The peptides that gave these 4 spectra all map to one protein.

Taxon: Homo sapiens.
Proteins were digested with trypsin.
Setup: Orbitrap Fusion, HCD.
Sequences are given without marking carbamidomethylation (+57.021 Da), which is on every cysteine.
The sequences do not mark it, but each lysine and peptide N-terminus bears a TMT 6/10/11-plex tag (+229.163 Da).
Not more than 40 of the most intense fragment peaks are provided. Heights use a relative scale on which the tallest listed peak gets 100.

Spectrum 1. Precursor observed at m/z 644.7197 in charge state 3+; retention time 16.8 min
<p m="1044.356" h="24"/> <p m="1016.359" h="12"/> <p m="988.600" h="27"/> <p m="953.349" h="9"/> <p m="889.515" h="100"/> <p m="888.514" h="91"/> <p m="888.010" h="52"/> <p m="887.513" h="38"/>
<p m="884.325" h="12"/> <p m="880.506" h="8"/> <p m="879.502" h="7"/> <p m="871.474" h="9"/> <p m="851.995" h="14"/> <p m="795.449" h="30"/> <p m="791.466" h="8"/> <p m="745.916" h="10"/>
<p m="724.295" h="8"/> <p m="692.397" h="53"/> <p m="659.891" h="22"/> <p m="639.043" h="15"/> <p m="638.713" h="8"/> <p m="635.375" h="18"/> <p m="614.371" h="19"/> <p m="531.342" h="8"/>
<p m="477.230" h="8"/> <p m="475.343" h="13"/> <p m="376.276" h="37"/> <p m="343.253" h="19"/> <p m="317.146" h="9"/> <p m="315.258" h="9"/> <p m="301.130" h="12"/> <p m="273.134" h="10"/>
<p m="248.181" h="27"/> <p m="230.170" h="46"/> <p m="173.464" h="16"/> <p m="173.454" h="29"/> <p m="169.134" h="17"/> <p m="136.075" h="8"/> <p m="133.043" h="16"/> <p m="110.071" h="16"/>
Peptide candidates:
1) IVGDQEQAEKK (99%)
Explained peaks:
cleaved tag	230.170
y1	376.276
y10(2+)	795.449
y7(2+)	659.891
b4	614.371
b1	343.253
precursor-NH3(3+)	639.043
y9(2+)	745.916
a1	315.258
b6	871.474
precursor-H2O(3+)	638.713
y5(2+)	531.342

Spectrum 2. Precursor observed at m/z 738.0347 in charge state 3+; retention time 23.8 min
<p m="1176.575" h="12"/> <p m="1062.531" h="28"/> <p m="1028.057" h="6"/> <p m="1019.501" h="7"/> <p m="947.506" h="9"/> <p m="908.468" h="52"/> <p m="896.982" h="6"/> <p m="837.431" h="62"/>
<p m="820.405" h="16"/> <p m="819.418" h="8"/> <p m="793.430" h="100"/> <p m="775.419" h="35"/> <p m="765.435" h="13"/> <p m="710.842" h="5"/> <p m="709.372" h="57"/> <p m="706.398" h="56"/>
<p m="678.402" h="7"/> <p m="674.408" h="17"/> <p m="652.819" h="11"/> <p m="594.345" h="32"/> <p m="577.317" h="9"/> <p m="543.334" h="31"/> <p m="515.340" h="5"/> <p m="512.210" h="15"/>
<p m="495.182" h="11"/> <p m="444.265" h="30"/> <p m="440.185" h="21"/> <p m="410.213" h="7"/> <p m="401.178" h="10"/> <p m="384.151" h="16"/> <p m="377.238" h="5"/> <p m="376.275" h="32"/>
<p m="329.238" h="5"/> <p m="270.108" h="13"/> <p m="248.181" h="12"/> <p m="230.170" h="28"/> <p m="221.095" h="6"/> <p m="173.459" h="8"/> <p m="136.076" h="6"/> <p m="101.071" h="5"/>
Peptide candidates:
1) VDVYSPGDNQAQDW[Dioxidation]K (90%)
Explained peaks:
b5	793.430
y4	837.431
y3	709.372
b4	706.398
y5	908.468
b5-H2O	775.419
y1	376.275
y2	594.345
b3	543.334
b2	444.265
b8	1062.531
cleaved tag	230.170
y4-NH3	820.405
int. PGDN	384.151
int. PGDNQ	512.210
a5	765.435
int. PGD	270.108
b9	1176.575
y2-NH3	577.317
b7	947.506
y4-H2O	819.418
a4	678.402
y4-H2O(2+)	410.213
y6-NH3	1019.501
imm. Y	136.076
b1	329.238
imm. Q	101.071
a3	515.340

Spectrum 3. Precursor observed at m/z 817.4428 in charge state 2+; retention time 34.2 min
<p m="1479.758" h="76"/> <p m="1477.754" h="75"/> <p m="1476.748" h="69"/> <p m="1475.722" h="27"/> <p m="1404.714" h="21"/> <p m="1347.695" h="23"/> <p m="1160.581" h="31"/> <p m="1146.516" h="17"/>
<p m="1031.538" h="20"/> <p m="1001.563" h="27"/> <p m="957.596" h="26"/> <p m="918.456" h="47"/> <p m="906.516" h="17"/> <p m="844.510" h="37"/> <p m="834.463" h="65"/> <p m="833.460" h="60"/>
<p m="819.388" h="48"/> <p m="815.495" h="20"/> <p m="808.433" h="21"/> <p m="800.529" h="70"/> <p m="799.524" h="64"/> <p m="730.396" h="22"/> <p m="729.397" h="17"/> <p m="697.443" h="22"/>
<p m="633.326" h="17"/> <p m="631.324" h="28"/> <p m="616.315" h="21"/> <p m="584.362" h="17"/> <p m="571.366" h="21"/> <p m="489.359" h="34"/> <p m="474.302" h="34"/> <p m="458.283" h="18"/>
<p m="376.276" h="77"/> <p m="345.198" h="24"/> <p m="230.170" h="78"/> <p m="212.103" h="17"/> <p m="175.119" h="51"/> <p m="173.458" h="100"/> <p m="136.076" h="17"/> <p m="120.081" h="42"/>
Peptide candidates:
1) GCSVGEVLQ[Deamidated]SVLR (99%)
Explained peaks:
cleaved tag	230.170
y1	175.119
b6	819.388
b7	918.456
y4	474.302
b9	1160.581
y9	1001.563
y12	1347.695
precursor-H2O(2+)	808.433
b8	1031.538
y7	815.495
b4	633.326

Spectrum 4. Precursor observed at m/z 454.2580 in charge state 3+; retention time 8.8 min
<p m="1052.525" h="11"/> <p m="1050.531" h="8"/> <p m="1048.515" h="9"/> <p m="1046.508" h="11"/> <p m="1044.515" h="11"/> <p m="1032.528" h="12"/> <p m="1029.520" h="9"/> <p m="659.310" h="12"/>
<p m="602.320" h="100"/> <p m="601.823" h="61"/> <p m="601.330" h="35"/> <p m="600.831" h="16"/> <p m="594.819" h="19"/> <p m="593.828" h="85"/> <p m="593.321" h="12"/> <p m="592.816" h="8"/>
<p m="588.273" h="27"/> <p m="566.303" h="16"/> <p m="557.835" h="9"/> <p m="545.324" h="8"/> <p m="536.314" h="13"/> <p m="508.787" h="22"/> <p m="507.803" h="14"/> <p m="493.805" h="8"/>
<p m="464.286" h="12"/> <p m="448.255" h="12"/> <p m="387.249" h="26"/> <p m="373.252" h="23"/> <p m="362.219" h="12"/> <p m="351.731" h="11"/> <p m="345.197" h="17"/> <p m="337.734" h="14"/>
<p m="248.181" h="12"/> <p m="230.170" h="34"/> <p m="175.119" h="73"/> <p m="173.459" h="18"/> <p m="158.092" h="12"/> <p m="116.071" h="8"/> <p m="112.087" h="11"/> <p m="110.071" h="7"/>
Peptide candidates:
1) DKAPGSGDR (99%)
Explained peaks:
b8(2+)	593.828
y1	175.119
cleaved tag	230.170
y6	588.273
b3(2+)	387.249
y8(2+)	508.787
b1	345.197
b6(2+)	507.803
b7(2+)	536.314
y1-NH3	158.092
precursor-H2O(3+)	448.255
b5(2+)	464.286
y7	659.310
b2(2+)	351.731
imm. R-NH3	112.087

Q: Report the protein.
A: A-kinase anchor protein 3 (AKAP3, O75969).

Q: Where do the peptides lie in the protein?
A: VDVYSPGDNQAQDWK (17-31), DKAPGSGDR (193-201), IVGDQEQAEKK (578-588), GCSVGEVLQSVLR (814-826).

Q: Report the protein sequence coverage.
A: They cover 6% of the protein, 48 of its 853 residues.